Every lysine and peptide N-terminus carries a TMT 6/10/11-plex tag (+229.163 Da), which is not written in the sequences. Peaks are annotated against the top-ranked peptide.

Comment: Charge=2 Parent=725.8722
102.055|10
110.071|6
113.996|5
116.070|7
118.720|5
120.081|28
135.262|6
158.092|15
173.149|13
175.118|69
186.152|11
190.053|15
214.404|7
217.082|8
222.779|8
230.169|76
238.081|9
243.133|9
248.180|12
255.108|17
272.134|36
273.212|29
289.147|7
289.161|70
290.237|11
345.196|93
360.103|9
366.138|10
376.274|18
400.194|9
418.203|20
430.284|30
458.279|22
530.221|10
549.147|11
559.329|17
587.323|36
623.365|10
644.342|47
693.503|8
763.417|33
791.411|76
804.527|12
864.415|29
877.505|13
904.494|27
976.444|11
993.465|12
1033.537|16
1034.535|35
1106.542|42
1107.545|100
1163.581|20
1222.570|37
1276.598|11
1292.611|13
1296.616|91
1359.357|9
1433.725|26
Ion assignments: 175.118 = y1+, 289.161 = y2+, 418.203 = y3+, 864.415 = y7+, 993.465 = y8+, 1106.542 = y9+, 345.196 = b1+, 458.279 = b2+, 587.323 = b3+, 644.342 = b4+, 791.411 = b5+, 904.494 = b6+, 1033.537 = b7+, 158.092 = y1-NH3+, 272.134 = y2-NH3+, 400.194 = y3-H2O+, 530.221 = y4-NH3+, 430.284 = a2+, 559.329 = a3+, 763.417 = a5+, 243.133 = int(IE), 102.055 = immonium E, 120.081 = immonium F, 230.169 = cleaved tag
Top candidate: DIEGFLEENR
Posterior probability: 0.99
Elemental formula: C60[13C]4H100N15[15N]O22 | Mass error: -0.3 ppm | Matched intensity: 57% | Bonds covered: 9 of 9 | From protein: Actin cross-linking family 7 (MACF1, A0A8C0TGK1) | Position in protein: 3826-3835 | Measured neutral mass: 1449.730 Da | Order not shown by the fragments: none

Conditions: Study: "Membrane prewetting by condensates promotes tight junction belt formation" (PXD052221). The sample under study is from Canis lupus familiaris. Peptides were produced with trypsin as the protease. Instrument | Orbitrap Fusion Lumos.